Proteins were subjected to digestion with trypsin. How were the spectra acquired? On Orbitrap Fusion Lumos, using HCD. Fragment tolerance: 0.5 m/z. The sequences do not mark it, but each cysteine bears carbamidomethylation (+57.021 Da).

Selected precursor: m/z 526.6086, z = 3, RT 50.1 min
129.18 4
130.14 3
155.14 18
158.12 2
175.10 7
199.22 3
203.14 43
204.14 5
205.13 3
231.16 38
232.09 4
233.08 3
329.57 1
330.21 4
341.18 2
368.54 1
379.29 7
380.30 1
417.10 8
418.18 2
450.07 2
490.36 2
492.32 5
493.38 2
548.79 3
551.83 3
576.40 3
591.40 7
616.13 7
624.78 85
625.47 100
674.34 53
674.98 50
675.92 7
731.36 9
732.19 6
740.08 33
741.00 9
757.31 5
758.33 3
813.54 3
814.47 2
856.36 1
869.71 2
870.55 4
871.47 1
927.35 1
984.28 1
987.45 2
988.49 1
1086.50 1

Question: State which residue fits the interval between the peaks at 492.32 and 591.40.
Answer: Observed difference: 99.08. Matching residue: valine (V). Residue mass: 99.07.

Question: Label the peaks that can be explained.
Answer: y1 = 175.10; a2 = 203.14; b2 = 231.16; b3 = 330.21; y3 = 379.29; y3 13C = 380.30; y4 = 492.32; y4 13C = 493.38; y10²⁺ = 576.40; y5 = 591.40; y11²⁺ = 624.78; y12²⁺ = 674.34; y13-NH3²⁺ or y13-H2O²⁺ = 731.36; y13²⁺ = 740.08; b9 = 987.45; b9 13C = 988.49

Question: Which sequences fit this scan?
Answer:
1) VMVPSRDSDVIGFR: 99%

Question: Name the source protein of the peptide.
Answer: Intermembrane lipid transfer protein VPS13C (Vps13c, Q8BX70), residues 1070 to 1083.

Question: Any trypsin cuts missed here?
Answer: 1 in total, after R6.

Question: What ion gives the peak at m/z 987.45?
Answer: m/z 987.45 corresponds to b9, i.e. the first 9 residues (VMVPSRDSD), charge 1+.